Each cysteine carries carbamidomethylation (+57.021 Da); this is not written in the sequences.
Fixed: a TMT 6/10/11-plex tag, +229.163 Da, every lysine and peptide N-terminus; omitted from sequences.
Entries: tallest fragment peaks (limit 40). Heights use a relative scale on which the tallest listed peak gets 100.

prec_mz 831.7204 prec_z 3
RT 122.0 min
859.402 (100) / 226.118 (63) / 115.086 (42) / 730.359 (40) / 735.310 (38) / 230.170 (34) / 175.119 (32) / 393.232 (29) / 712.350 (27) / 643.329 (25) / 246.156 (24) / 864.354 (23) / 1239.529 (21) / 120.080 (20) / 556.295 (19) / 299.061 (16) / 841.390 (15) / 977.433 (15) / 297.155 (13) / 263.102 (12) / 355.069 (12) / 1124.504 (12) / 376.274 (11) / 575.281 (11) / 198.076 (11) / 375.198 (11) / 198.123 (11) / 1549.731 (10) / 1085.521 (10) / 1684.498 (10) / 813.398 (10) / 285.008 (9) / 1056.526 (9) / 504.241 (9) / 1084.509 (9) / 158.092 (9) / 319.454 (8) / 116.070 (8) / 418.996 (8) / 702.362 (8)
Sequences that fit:
1) YYSSEPQAVDFLECAEEAR (confidence 0.99)
Bond coverage: 16 of 18
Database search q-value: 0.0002
Protein match: Plasminogen activator inhibitor 2 (SERPINB2, P05120)
Observed mass: 2492.139 Da
Order not shown by the fragments: P6-Q7, A8-V9
Peak labels:
859.402 (100) "b5" / 226.118 (63) "int PQ" / 115.086 (42) "?" / 730.359 (40) "b4" / 735.310 (38) "y6" / 230.170 (34) "intact tag" / 175.119 (32) "y1" / 393.232 (29) "b1" / 712.350 (27) "b4-H2O" / 643.329 (25) "b3" / 246.156 (24) "y2" / 864.354 (23) "y7" / 1239.529 (21) "y10" / 120.080 (20) "F immonium" / 556.295 (19) "b2" / 299.061 (16) "?" / 841.390 (15) "b5-H2O" / 977.433 (15) "y8" / 297.155 (13) "int PQA" / 263.102 (12) "int DF" / 355.069 (12) "?" / 1124.504 (12) "y9" / 376.274 (11) "?" / 575.281 (11) "y5" / 198.076 (11) "?" / 375.198 (11) "y3" / 198.123 (11) "int PQ-CO" / 1549.731 (10) "?" / 1085.521 (10) "b7+i" / 1684.498 (10) "?" / 813.398 (10) "?" / 285.008 (9) "?" / 1056.526 (9) "a7" / 504.241 (9) "y4" / 1084.509 (9) "b7" / 158.092 (9) "y1-NH3" / 319.454 (8) "?" / 116.070 (8) "?" / 418.996 (8) "?" / 702.362 (8) "a4"

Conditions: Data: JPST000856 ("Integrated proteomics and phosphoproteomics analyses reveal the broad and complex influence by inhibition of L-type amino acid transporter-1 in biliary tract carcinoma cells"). In terms of species, the sample is from Homo sapiens. Recorded for this sample: strain: KKU-213; material: biliary tract cancer cells; extract: whole proteome. Proteolysis: trypsin. These spectra were measured on Q Exactive.